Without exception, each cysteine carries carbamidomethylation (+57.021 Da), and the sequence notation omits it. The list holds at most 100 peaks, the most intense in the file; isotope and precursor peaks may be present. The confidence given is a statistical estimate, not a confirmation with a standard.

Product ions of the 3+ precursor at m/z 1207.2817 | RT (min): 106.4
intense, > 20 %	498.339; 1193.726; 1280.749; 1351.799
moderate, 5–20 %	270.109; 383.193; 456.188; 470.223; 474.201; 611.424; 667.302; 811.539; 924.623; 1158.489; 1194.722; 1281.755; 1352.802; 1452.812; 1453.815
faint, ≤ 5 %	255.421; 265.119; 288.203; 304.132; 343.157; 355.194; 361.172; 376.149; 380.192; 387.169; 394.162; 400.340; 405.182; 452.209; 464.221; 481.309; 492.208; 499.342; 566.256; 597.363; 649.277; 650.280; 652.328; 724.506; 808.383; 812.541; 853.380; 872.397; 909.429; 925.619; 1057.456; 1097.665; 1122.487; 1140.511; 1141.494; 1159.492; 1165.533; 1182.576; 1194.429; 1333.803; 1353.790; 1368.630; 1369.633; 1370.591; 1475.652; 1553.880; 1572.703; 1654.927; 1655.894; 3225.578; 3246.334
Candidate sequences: {"AMTTSPGPQGETPLGFTYETTTASPGDISLIPILR": 0.99}
Modified residues: none
Formula: C160H255N39O54S
Calculated mass: 3618.8127 Da
Mass error: +2.9 ppm
Matched intensity: 88%
Cleavages seen: 18 of 34
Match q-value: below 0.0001
Protein: uracil phosphoribosyltransferase (SMACR_00078, A0A8S8ZHV5)
Residues: 52-86
Observed mass: 3618.823 Da
Peaks accounted for: y11 1193.726 | y4 498.339 | y12 1280.749 | y13 1351.799 | y8 924.623 | y7 811.539 | y11 13C 1194.722 | y5 611.424 | y12 13C 1281.755 | y14 1452.812 | internal-PGD 270.109 | b12 1158.489 | b5-H2O 474.201 | internal-PGDI 383.193 | internal-PGDIS 470.223 | y14 13C 1453.815 | y13 13C 1352.802 | b14 1368.630 | y7 13C 812.541 | y6 724.506 | y15 1553.880 | internal-PGPQGE 566.256 | b11 1057.456 | b12-NH3 1141.494 | b12 13C 1159.492 | internal-PGPQ 380.192 | internal-TY 265.119 | y13-H2O 1333.803 | b4-H2O 387.169 | y16 1654.927 | b12-H2O 1140.511 | internal-TYE 394.162 | b9-H2O 853.380 | y4 13C 499.342 | internal-TTAS 361.172 | b5 492.208 | y4-NH3 481.309 | internal-TYE-H2O 376.149 | y11(2+) 597.363 | b3 304.132 | b4 405.182 | b14 13C 1369.633 | y2 288.203 | internal-TSPG 343.157 | y8 13C 925.619

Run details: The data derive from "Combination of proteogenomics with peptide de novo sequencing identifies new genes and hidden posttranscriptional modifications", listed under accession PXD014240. Sample organism: Sordaria macrospora. Sample details: strain: R19027 (wild type); genotype: wild type; genome: PRJNA391581; material: mycelium; time: 7 days; medium: BMM liquid medium; method: trypsin digestion, pH 8. The digestion used trypsin.